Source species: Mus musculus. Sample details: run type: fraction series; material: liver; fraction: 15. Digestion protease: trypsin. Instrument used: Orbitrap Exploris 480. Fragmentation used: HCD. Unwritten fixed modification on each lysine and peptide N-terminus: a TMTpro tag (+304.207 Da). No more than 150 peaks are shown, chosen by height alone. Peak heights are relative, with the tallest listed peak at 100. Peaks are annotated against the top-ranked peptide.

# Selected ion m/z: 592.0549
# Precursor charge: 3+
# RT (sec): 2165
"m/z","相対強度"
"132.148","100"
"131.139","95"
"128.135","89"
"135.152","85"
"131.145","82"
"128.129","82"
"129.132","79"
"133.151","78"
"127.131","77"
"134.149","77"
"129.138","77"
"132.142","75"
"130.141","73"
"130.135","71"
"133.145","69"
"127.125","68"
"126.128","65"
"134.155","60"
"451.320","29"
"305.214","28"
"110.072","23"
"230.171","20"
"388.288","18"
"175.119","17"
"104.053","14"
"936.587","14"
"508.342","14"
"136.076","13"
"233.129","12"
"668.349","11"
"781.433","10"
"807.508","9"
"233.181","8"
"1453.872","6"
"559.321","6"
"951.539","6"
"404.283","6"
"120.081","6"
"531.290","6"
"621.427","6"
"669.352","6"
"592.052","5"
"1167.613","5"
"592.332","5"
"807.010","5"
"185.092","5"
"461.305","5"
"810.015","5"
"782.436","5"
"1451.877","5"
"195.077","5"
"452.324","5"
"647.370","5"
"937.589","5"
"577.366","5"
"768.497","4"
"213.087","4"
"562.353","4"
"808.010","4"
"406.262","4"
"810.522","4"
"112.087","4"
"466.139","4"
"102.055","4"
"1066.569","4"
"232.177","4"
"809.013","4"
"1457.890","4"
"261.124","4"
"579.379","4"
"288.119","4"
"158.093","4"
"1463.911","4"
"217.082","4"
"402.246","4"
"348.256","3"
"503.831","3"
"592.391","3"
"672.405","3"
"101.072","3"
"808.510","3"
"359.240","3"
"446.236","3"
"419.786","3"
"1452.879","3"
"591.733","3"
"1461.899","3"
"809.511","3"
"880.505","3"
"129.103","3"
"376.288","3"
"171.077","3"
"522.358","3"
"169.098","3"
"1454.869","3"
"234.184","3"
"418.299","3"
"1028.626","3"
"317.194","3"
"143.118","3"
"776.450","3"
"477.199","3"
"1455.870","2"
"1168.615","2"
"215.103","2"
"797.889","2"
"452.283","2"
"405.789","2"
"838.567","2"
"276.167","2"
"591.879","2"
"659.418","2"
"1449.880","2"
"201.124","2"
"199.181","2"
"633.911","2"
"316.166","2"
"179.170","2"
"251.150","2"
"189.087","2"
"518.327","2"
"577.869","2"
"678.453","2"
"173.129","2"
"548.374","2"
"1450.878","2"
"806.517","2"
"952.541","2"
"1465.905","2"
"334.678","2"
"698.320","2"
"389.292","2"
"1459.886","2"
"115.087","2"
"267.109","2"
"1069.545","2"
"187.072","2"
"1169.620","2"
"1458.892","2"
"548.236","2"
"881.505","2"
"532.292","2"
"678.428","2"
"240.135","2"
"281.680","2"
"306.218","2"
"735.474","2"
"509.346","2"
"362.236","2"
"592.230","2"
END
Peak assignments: 120.08 imm(F); 126.13 reporter ion; 127.13 reporter ion; 127.13 reporter ion; 128.13 reporter ion; 128.14 reporter ion; 129.13 reporter ion; 129.14 reporter ion; 130.14 reporter ion; 130.14 reporter ion; 131.14 reporter ion; 131.15 reporter ion; 132.14 reporter ion; 132.15 reporter ion; 133.15 reporter ion; 133.15 reporter ion; 134.15 reporter ion; 134.16 reporter ion; 135.15 reporter ion; 305.21 whole tag; 306.22 whole tag M+1; 406.26 b1; 419.79 b2^2+; 451.32 y1; 452.32 y1 M+1; 503.83 b4^2+; 508.34 y2; 509.35 y2 M+1; 577.37 b5^2+; 577.87 b5^2+ M+1; 592.05 precursor^3+; 592.39 precursor^3+ M+1; 621.43 y3; 633.91 b6^2+; 768.50 y4; 838.57 b2; 936.59 y6; 937.59 y6 M+1
Call: TKPAFIGK 0.99
Mods: only the fixed ones; Molecular formula: C65[13C]21H143N13[15N]6O19; Theoretical neutral mass: 1773.1334 Da; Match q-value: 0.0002; Stretches of unproven order: P3-A4